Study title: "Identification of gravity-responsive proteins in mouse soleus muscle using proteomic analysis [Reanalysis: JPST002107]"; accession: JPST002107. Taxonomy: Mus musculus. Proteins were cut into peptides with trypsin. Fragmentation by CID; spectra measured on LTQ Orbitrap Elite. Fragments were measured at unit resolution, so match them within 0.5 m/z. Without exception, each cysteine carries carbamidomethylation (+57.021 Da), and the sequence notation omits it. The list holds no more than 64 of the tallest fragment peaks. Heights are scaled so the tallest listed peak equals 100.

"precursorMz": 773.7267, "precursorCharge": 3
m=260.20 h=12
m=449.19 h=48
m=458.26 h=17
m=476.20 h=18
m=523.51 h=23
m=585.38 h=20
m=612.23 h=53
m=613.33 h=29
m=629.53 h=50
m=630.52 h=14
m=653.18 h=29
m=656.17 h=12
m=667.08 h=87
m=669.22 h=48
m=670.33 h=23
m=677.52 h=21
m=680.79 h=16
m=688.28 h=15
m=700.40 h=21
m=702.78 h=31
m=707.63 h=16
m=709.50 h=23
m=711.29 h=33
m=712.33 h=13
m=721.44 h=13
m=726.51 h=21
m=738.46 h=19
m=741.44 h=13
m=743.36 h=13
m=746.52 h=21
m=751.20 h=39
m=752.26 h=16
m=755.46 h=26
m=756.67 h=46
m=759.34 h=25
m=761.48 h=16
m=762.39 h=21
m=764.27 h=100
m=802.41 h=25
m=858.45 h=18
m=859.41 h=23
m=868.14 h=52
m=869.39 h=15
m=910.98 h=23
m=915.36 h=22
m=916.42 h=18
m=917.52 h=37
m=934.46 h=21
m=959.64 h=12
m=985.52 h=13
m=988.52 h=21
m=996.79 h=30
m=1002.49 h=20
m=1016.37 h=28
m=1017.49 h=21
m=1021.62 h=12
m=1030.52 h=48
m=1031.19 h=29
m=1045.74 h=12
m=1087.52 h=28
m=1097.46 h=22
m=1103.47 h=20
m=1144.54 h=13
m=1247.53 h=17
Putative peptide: AAGKGDLKLYAQDADGCPIDIK
Assignment confidence: 99%
Also possible: none
Mods: only the fixed ones; Chemical formula: C100H163N27O34S; Precursor mass error: +0.3 ppm; Share of listed intensity explained: 23%; Bonds covered: 11 of 21; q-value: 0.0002; Organism: Mus musculus
Assigned peaks: 260.20: y2 | 585.38: y5 | 707.63: y19+++ | 726.51: y20+++ | 741.44: b8 | 759.34: b15++ | 802.41: y7 | 868.14: b17++ | 917.52: y8 | 988.52: y9 | 996.79: y18++ | 1021.62: b20-H2O++ | 1030.52: b20++ | 1087.52: b21++ | 1103.47: y10